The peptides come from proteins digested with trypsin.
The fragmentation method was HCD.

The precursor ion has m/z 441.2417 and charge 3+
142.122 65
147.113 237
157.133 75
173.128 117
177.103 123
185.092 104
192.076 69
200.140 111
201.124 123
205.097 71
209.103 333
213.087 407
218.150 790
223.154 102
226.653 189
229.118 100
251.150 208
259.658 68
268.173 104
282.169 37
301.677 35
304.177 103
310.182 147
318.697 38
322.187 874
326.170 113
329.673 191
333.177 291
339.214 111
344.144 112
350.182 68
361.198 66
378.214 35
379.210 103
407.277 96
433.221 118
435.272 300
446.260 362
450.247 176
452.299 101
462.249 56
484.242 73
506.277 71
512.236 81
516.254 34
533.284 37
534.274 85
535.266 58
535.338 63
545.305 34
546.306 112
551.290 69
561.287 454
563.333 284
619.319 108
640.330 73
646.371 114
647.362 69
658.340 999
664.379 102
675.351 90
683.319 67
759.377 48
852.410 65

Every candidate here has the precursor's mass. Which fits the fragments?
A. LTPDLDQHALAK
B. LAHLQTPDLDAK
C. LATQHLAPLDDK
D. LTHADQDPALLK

Choose B, LAHLQTPDLDAK. The number of matched b and y ions is 2 for A, 12 for B, 5 for C and 2 for D.

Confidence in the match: near certain, 99%
Peak annotations: 147.113 (y1), 157.133 (a2), 185.092 (int(PD-CO)), 200.140 (y2-H2O), 201.124 (y2-NH3), 209.103 (int(AH)), 213.087 (int(PD)), 218.150 (y2), 223.154 (int(HL-CO)), 229.118 (int(DL)), 251.150 (int(HL)), 282.169 (b5^2), 304.177 (b3-H2O), 322.187 (b3), 326.170 (int(PDL)), 329.673 (y6^2), 333.177 (y3), 344.144 (int(DLD)), 379.210 (int(HLQ)), 407.277 (a4), 435.272 (b4), 446.260 (y4), 450.247 (int(AHLQ)), 512.236 (int(PDLDA)), 535.338 (a5), 546.306 (b5-NH3), 561.287 (y5), 563.333 (b5), 640.330 (y6-H2O), 646.371 (b6-H2O), 658.340 (y6), 664.379 (b6)